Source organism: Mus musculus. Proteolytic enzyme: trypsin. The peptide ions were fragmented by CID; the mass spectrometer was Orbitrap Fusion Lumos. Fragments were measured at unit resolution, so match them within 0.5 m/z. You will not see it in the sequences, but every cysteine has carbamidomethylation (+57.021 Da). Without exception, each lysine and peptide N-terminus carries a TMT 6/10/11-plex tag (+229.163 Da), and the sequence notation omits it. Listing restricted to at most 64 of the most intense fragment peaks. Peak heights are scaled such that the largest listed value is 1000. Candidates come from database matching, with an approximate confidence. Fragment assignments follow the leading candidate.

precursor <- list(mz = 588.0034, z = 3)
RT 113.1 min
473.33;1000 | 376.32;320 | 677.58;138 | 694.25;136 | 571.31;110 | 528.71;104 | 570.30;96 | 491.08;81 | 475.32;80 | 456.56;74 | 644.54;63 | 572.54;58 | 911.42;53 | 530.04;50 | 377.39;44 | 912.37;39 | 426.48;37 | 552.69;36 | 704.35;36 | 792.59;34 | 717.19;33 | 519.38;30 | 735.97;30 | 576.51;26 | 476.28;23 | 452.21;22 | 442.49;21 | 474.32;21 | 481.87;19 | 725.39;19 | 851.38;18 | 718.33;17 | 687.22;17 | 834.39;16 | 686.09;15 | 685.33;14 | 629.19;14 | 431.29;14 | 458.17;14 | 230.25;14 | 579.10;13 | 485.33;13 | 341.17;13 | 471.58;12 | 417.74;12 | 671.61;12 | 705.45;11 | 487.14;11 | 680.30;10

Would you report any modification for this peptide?
No, none.

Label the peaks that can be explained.
y1+	376.32
y1+ 13C	377.39
y5++	426.48
y2+	475.32
y2+ 13C	476.28
y6++	519.38
b3+	571.31
b10++	694.25
y4+	704.35
y4+ 13C	705.45
b5+	725.39
b6+	911.42
b6+ 13C	912.37

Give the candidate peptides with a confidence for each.
  IEVPGWFNDVK - 0.99

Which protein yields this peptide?
T-cell immunoglobulin and mucin domain-containing protein 4 (Timd4, Q6U7R4), residues 114 to 124.

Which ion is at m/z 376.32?
The identity of the m/z 376.32 peak is y1+: the last residue (K), charge 1+.

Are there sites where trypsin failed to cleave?
No missed sites.